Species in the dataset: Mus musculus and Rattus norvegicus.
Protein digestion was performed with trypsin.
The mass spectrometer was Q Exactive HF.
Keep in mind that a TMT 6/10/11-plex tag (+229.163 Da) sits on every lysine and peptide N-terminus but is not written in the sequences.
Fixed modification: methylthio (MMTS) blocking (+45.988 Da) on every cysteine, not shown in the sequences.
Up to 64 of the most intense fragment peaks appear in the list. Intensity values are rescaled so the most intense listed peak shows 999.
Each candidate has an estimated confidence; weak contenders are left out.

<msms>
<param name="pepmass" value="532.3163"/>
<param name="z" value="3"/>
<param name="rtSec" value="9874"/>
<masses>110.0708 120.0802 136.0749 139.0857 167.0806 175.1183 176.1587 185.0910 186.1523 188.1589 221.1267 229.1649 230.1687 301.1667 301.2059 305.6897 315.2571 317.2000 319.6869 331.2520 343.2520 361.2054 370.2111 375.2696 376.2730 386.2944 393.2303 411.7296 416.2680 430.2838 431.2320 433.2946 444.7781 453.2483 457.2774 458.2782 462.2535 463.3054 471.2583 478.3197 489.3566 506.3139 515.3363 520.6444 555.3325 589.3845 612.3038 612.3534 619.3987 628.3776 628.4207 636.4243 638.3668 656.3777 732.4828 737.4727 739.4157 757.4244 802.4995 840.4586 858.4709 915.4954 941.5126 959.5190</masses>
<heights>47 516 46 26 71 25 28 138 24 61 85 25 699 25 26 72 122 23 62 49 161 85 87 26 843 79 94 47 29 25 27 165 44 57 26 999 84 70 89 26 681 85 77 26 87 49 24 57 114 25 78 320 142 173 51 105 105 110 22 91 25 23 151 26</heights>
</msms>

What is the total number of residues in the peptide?
10 residues long.

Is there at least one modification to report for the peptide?
The answer is no.

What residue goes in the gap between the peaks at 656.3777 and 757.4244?
Here the gap is 101.0467, a match for threonine (T) with its residue mass of 101.0477.

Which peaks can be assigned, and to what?
y_1 376.2730, y_2 489.3566, y_3 636.4243, y_4 737.4727, b_1 343.2520, b_2 458.2782, b_3 555.3325, b_4 656.3777, b_5 757.4244, b_6 858.4709, b_7 959.5190, y_3-NH3 619.3987, b_4-H2O 638.3668, b_5-H2O 739.4157, b_6-H2O 840.4586, b_7-H2O 941.5126, a_1 315.2571, a_2 430.2838, imm F 120.0802, intact tag 230.1687

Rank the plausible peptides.
1. LDPTTTTFLK - 0.99